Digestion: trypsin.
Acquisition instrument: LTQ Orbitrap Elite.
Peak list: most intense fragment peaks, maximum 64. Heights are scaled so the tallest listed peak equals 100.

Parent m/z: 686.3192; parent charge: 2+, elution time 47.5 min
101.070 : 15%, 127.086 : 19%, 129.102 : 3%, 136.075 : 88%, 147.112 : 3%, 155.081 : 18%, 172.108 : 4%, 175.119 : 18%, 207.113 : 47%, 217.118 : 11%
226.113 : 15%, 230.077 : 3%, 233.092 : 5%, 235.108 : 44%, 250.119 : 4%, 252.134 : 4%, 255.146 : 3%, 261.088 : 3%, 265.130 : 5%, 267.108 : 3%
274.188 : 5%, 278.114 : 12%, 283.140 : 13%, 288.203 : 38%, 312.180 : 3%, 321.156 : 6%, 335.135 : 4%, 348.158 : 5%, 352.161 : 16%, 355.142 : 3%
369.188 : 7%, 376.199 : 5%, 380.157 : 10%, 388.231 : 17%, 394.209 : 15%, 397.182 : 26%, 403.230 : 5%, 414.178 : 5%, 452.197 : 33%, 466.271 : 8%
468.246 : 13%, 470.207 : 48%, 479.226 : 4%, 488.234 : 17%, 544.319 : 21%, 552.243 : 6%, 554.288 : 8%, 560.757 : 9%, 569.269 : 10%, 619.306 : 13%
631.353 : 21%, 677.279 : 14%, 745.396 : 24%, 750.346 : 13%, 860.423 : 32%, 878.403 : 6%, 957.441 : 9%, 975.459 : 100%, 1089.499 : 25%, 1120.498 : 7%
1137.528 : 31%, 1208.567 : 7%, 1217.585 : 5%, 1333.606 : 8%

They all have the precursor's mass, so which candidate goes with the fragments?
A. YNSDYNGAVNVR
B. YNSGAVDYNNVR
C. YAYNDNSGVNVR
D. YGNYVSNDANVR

C
How many b and y ions does each candidate match? 5 for A, 5 for B, 11 for C and 5 for D.

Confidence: 99%
Interpreted peaks: 175.12 y1+; 274.19 y2+; 388.23 y3+; 544.32 y5+; 631.35 y6+; 745.40 y7+; 860.42 y8+; 1137.53 y10+; 569.27 y10++; 1208.57 y11+; 235.11 b2+; 957.44 y9-NH3+; 479.23 y9-NH3++; 1120.50 y10-NH3+; 560.76 y10-NH3++; 380.16 b3-H2O+; 207.11 a2+; 230.08 int. ND; 250.12 int. YN-CO; 278.11 int. YN; 136.08 imm(Y)